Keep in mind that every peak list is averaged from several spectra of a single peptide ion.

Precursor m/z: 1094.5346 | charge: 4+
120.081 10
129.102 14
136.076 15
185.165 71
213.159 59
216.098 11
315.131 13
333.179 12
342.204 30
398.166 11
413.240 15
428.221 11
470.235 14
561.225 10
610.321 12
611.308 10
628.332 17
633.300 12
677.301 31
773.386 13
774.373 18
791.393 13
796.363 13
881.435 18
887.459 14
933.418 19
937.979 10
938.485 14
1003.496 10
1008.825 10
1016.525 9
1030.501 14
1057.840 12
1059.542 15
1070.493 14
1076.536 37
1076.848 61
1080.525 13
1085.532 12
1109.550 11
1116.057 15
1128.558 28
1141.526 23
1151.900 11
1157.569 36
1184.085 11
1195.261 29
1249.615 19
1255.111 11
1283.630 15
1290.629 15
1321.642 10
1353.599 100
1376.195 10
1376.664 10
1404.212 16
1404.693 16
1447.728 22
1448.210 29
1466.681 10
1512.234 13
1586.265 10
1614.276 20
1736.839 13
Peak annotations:
1353.599  y11
185.165  a2
1076.848  y31+++
213.159  b2
677.301  y11++
342.204  b3
1448.210  y28++
1141.526  y9
933.418  y7
774.373  b7-NH3
628.332  b6
1404.693  y27++
1116.057  y20++
413.240  b4
1283.630  y37+++
136.076  immonium Y
887.459  b8-NH3
1030.501  b10-H2O
1070.493  y8
470.235  y4
129.102  y1-H2O
773.386  b7-H2O
791.393  b7
796.363  y6
1080.525  y19++
315.131  int EAN
610.321  b6-H2O
333.179  y3
1057.840  y30+++
633.300  y5
216.098  int NT
428.221  int IEAN
1321.642  y38+++
1586.265  y30++
1466.681  y12
1008.825  y29+++
1376.195  y26++
611.308  b6-NH3
120.081  immonium F
ID: VIEANTYLSGVGFESGGLAAAHAVHN[Deamidated]GLTAIPDAHHYYHGEK - secure
Mods: deamidation on N26
Molecular formula: C196H288N54O61
Calculated monoisotopic mass: 4374.1094 Da
Matched intensity: 66%
Residues whose order the peaks leave open: V1-I2, L8-V11, G17-H22, V24-A30, P32-D33, G40-K42

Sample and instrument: Material from Escherichia coli was analysed. Fragmentation was done with HCD.